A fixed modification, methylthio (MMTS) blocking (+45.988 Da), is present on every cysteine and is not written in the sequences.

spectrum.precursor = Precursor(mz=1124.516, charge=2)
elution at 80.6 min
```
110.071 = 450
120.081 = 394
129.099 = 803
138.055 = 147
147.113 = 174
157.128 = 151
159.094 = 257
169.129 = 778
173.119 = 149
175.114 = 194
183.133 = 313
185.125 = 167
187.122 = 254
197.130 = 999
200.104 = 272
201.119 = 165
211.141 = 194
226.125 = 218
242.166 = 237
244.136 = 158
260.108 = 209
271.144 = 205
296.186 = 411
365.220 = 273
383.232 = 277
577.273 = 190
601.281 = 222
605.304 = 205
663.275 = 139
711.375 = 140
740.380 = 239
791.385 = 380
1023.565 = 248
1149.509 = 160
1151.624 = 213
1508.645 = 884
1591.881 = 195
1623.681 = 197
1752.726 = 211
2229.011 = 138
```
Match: PVVSIEDPFDQDDWGNWTK
Probability correct: 0.99
Modified residues: none
Monoisotopic mass: 2247.0120 Da
Share of listed intensity explained: 40%
Precursor neutral mass: 2247.017 Da
Specificity: one end was not made by the enzyme
Residues whose order the peaks leave open: P1-V2, V3-S4, P8-D10, Q11-D13, G15-T18
Annotation: {"y1": 147.113, "y5": 605.304, "y6": 791.385, "y9": 1149.509, "y12": 1508.645, "y13": 1623.681, "y14": 1752.726, "b2": 197.130, "b4": 383.232, "b7": 740.380, "b4-H2O": 365.220, "F immonium": 120.081, "W immonium": 159.094}

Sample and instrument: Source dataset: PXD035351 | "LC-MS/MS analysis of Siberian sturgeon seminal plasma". organism=Acipenser baerii. Recorded for this sample: material: seminal plasma; treatment: LH-RH injection. Proteins were proteolysed with trypsin. The spectra were recorded on Orbitrap Exploris 480.